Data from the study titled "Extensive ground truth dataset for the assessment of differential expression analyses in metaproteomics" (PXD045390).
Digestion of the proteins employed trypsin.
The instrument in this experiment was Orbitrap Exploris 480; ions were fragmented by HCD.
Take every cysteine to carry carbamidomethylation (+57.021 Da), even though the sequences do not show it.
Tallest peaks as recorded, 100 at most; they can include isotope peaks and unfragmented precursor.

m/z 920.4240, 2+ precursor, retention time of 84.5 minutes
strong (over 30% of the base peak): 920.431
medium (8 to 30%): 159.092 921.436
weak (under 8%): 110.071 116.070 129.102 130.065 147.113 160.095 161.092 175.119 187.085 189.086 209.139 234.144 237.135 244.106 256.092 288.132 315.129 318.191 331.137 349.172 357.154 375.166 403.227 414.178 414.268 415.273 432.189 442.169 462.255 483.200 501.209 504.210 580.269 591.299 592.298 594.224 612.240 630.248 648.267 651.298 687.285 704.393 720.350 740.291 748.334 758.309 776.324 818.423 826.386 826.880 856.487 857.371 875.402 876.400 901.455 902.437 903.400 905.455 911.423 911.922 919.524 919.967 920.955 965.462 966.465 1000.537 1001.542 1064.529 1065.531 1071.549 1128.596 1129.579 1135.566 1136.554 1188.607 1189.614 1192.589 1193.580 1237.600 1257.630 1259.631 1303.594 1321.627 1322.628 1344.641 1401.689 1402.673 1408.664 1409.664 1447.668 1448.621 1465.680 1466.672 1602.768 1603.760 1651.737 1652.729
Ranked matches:
1. STWGSEGAVM[Oxidation]NLEIDSK: very high
Molecular formula: C77H122N20O30S; Precursor mass error: -1.2 ppm; Backbone bonds with an ion: 15 of 16; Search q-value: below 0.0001; Observed mass: 1838.833 Da
Peaks accounted for:
mz,ion
920.431,prec^2+
159.092,imm. W
1192.589,y11
1465.680,y14
349.172,y3
965.462,y8
234.144,y2
1064.529,y9
591.299,y5
462.255,y4
1466.672,y14 isotope
1321.627,y12
1408.664,y13
357.154,b3-H2O
818.423,y7
826.386,y15^2+
1128.596,y11-CH4SO
1135.566,y10
414.178,b4-H2O
1409.664,y13 isotope
189.086,b2
1065.531,y9 isotope
1322.628,y12 isotope
432.189,b4
966.465,y8 isotope
704.393,y6
147.113,y1
630.248,b6-H2O
501.209,b5-H2O
1000.537,y9-CH4SO
1401.689,y14-CH4SO
129.102,y1-H2O
244.106,WG internal
1257.630,y12-CH4SO
375.166,b3
875.402,b9
776.324,b8
1001.542,y9-CH4SO isotope
161.092,a2
758.309,b8-H2O
857.371,b9-H2O
1447.668,y14-H2O
592.298,y5 isotope
911.922,prec-H2O^2+ isotope
911.423,prec-H2O^2+
160.095,imm. W isotope
504.210,M[Oxidation]NLE internal
648.267,b6